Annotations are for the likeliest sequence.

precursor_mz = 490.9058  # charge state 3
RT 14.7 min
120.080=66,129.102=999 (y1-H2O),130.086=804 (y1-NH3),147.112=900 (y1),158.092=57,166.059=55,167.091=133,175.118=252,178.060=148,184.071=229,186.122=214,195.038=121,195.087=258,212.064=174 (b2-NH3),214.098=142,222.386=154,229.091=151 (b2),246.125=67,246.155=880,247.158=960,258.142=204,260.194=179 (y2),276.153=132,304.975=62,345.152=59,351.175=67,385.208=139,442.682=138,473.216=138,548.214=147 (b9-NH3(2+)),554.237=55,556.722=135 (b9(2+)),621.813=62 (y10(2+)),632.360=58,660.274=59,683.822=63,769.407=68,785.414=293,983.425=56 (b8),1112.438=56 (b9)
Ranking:
1. NNSHMNREEVIK [90%]
Monoisotopic mass: 1469.7045 Da
Intensity explained: 41%
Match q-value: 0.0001
Neutral mass: 1469.696 Da

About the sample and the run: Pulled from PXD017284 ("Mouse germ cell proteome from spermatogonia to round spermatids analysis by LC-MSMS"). The sample analysed here came from Mus musculus. The sample: material: male germ cells; fraction: fraction 1. Enzyme used for proteolysis: trypsin. Spectra from Q Exactive HF, fragmentation method HCD.